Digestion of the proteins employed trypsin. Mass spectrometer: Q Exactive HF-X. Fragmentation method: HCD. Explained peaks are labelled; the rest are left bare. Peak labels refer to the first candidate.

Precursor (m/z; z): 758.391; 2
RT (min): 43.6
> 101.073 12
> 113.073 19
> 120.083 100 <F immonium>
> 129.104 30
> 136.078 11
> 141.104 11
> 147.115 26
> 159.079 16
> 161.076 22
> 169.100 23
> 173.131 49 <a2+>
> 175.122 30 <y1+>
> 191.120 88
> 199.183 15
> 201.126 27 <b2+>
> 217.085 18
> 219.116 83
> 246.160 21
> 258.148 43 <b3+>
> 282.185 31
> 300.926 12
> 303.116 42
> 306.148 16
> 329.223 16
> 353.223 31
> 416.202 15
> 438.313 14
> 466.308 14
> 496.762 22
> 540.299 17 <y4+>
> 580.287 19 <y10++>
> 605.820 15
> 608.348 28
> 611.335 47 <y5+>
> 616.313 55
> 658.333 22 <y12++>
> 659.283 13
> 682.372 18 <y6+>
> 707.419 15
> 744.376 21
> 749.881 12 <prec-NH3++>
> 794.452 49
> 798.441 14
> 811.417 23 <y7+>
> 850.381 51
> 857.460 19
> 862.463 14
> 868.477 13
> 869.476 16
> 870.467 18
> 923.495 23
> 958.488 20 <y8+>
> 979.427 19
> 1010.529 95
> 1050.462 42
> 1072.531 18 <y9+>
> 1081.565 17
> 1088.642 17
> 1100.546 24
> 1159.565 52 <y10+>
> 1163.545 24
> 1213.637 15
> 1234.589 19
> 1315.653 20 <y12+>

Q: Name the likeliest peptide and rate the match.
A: SIGVSNFEAAHLDR 99%

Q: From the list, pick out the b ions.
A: b2 and b3.

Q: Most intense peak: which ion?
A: At m/z 120.083 the ion is F immonium, which denotes the immonium ion of phenylalanine.